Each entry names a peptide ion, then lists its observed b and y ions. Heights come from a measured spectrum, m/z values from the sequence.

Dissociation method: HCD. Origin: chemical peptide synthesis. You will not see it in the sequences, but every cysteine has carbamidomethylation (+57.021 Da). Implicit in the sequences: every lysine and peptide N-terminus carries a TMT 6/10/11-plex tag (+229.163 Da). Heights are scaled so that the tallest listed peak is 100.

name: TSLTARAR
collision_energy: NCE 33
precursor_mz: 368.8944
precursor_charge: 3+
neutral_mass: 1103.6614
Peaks
m=175.119;h=51 <y_1>
m=246.156;h=21 <y_2>
m=287.675;h=6 <y_5²⁺>
m=331.218;h=12 <b_1>
m=344.217;h=8 <y_6²⁺>
m=387.733;h=18 <y_7²⁺>
m=418.250;h=100 <b_2>
m=430.264;h=21 <b_6²⁺>
m=473.294;h=5 <y_4>
m=531.334;h=53 <b_3>
m=632.382;h=12 <b_4>
m=687.426;h=5 <y_6>
m=774.458;h=6 <y_7>

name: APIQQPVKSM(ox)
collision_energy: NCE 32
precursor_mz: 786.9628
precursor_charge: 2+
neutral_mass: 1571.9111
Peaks
m=166.053;h=2 <y_1>
m=253.085;h=1 <y_2>
m=301.207;h=100 <b_1>
m=398.260;h=7 <b_2>
m=403.736;h=2 <y_5²⁺>
m=511.344;h=17 <b_3>
m=610.343;h=10 <y_3>
m=636.863;h=14 <y_9²⁺>
m=639.403;h=33 <b_4>
m=660.924;h=49 <b_8²⁺>
m=704.440;h=29 <b_9²⁺>
m=709.412;h=3 <y_4>
m=767.461;h=57 <b_5>
m=806.464;h=46 <y_5>
m=864.514;h=3 <b_6>
m=934.523;h=10 <y_6>
m=963.582;h=14 <b_7>
m=1062.582;h=8 <y_7>
m=1175.666;h=2 <y_8>
m=1272.718;h=32 <y_9>

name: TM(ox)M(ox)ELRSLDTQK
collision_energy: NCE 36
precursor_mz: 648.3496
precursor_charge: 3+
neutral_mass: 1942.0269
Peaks
m=252.671;h=1 <y_2²⁺>
m=331.218;h=13 <b_1>
m=376.276;h=31 <y_1>
m=478.253;h=4 <b_2>
m=504.334;h=18 <y_2>
m=512.262;h=2 <b_6²⁺>
m=538.817;h=3 <y_7²⁺>
m=595.359;h=84 <y_8²⁺>
m=605.382;h=100 <y_3>
m=625.289;h=1 <b_3>
m=659.880;h=8 <y_9²⁺>
m=669.833;h=9 <b_9²⁺>
m=720.409;h=28 <y_4>
m=733.398;h=2 <y_10²⁺>
m=754.331;h=7 <b_4>
m=833.493;h=10 <y_5>
m=867.415;h=2 <b_5>
m=920.525;h=18 <y_6>

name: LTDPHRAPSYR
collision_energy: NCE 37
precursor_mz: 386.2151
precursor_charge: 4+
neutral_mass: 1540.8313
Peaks
m=175.119;h=45 <y_1>
m=261.637;h=3 <y_4²⁺>
m=296.160;h=7 <y_7³⁺>
m=328.510;h=4 <y_8³⁺>
m=338.182;h=5 <y_2>
m=343.254;h=25 <b_1>
m=375.206;h=19 <y_6²⁺>
m=425.214;h=14 <y_3>
m=443.736;h=100 <y_7²⁺>
m=444.302;h=15 <b_2>
m=492.262;h=14 <y_8²⁺>
m=522.267;h=22 <y_4>
m=559.329;h=64 <b_3>
m=593.304;h=32 <y_5>
m=684.367;h=8 <b_10²⁺>

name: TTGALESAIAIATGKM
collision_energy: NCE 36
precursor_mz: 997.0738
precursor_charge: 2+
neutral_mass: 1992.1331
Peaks
m=331.218;h=62 <b_1>
m=432.266;h=44 <b_2>
m=489.287;h=31 <b_3>
m=507.316;h=16 <y_2>
m=560.324;h=86 <b_4>
m=564.338;h=63 <y_3>
m=665.385;h=75 <y_4>
m=673.408;h=65 <b_5>
m=736.422;h=100 <y_5>
m=802.451;h=65 <b_6>
m=849.507;h=41 <y_6>
m=889.483;h=34 <b_7>
m=920.544;h=87 <y_7>
m=922.548;h=43 <b_15²⁺>
m=960.520;h=66 <b_8>
m=1033.628;h=22 <y_8>
m=1073.604;h=58 <b_9>
m=1104.665;h=18 <y_9>
m=1144.641;h=57 <b_10>
m=1191.697;h=41 <y_10>
m=1257.725;h=37 <b_11>

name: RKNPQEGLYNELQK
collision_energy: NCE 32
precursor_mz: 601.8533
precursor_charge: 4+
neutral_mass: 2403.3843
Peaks
m=252.671;h=4 <y_2²⁺>
m=309.213;h=4 <y_3²⁺>
m=376.276;h=51 <y_1>
m=404.580;h=3 <b_6³⁺>
m=423.587;h=4 <b_7³⁺>
m=429.290;h=3 <b_3²⁺>
m=461.282;h=13 <b_8³⁺>
m=504.334;h=100 <y_2>
m=515.636;h=14 <b_9³⁺>
m=541.845;h=2 <b_5²⁺>
m=553.651;h=48 <b_10³⁺>
m=596.665;h=60 <b_11³⁺>
m=597.340;h=17 <y_8²⁺>
m=606.367;h=7 <b_6²⁺>
m=617.418;h=26 <y_3>
m=634.360;h=5 <b_12³⁺>
m=634.877;h=14 <b_7²⁺>
m=691.419;h=38 <b_8²⁺>
m=746.461;h=6 <y_4>
m=772.951;h=36 <b_9²⁺>
m=829.973;h=55 <b_10²⁺>
m=857.572;h=1 <b_3>
m=860.504;h=3 <y_5>
m=894.494;h=90 <b_11²⁺>
m=951.036;h=9 <b_12²⁺>

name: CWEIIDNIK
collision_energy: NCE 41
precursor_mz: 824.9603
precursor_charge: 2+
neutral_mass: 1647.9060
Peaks
m=376.276;h=60 <y_1>
m=390.201;h=52 <b_1>
m=489.360;h=22 <y_2>
m=576.280;h=21 <b_2>
m=603.403;h=52 <y_3>
m=705.323;h=100 <b_3>
m=718.430;h=10 <y_4>
m=818.407;h=40 <b_4>
m=831.514;h=20 <y_5>
m=931.491;h=10 <b_5>
m=944.598;h=10 <y_6>
m=1046.518;h=42 <b_6>
m=1160.561;h=21 <b_7>

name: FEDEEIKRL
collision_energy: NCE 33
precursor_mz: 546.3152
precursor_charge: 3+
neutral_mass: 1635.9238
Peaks
m=288.203;h=1 <y_2>
m=323.234;h=4 <y_3²⁺>
m=377.239;h=3 <b_1>
m=379.776;h=21 <y_4²⁺>
m=444.297;h=22 <y_5²⁺>
m=506.281;h=7 <b_2>
m=508.819;h=100 <y_6²⁺>
m=566.332;h=10 <y_7²⁺>
m=621.308;h=52 <b_3>
m=630.854;h=5 <y_8²⁺>
m=675.371;h=9 <b_7²⁺>
m=750.351;h=11 <b_4>
m=879.393;h=10 <b_5>

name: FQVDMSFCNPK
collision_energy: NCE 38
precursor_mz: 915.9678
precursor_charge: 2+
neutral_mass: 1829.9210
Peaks
m=376.276;h=18 <y_1>
m=377.239;h=31 <b_1>
m=473.328;h=100 <y_2>
m=505.297;h=23 <b_2>
m=587.371;h=17 <y_3>
m=604.366;h=5 <b_3>
m=719.393;h=58 <b_4>
m=747.402;h=22 <y_4>
m=850.433;h=20 <b_5>
m=894.471;h=9 <y_5>
m=937.465;h=19 <b_6>
m=981.503;h=12 <y_6>
m=1084.533;h=9 <b_7>
m=1112.543;h=8 <y_7>
m=1227.570;h=7 <y_8>
m=1244.564;h=8 <b_8>
m=1326.638;h=3 <y_9>
m=1358.607;h=13 <b_9>
m=1454.697;h=4 <y_10>

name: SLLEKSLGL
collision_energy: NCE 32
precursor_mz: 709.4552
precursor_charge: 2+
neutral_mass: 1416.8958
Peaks
m=189.123;h=4 <y_2>
m=317.202;h=23 <b_1>
m=430.286;h=21 <b_2>
m=515.339;h=27 <b_5²⁺>
m=543.370;h=19 <b_3>
m=558.855;h=49 <b_6²⁺>
m=615.397;h=100 <b_7²⁺>
m=643.908;h=43 <b_8²⁺>
m=672.413;h=23 <b_4>
m=746.497;h=21 <y_5>
m=875.540;h=22 <y_6>
m=988.624;h=17 <y_7>
m=1101.708;h=12 <y_8>